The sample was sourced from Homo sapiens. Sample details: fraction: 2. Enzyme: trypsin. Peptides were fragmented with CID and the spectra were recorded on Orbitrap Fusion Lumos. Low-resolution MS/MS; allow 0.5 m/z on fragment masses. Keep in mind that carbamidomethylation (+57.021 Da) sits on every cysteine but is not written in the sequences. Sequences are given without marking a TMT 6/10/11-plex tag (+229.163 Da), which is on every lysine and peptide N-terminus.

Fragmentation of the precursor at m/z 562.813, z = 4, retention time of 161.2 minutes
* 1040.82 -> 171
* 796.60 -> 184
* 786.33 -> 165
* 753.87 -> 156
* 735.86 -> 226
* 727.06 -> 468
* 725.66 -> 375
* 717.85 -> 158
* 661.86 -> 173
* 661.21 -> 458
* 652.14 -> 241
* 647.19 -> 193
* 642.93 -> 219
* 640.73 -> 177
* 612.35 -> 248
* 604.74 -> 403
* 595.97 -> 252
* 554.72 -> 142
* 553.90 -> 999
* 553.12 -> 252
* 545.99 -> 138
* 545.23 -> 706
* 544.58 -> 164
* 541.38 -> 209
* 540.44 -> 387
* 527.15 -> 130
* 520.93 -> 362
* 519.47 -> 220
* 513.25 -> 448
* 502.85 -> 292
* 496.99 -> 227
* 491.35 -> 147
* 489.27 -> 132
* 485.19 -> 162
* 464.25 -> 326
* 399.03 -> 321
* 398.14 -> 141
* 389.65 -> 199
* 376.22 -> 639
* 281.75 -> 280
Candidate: VLGILAMIDEGETDWK (very high, 99%)
Modified residues: only the fixed ones; Calculated monoisotopic mass: 2247.2227 Da; Intensity explained: 43%; Neutral mass: 2247.223 Da; Stretches of unproven order: V1-I4, D9-E10, G11-E12
Assignments:
376.22	y1+ +K
281.75	y2++ +W
389.65	y4++ +TD
604.74	y8++
661.21	y9++ +I
612.35	b4+
725.66	b5+ +L
796.60	b6+ +A
1040.82	b8+ +MI
520.93	b8++
642.93	b10++ +DE
735.86	b12++ +GE
786.33	b13++ +T
595.97	y8-H2O++
717.85	y10-H2O++
727.06	y10++ or b12-H2O++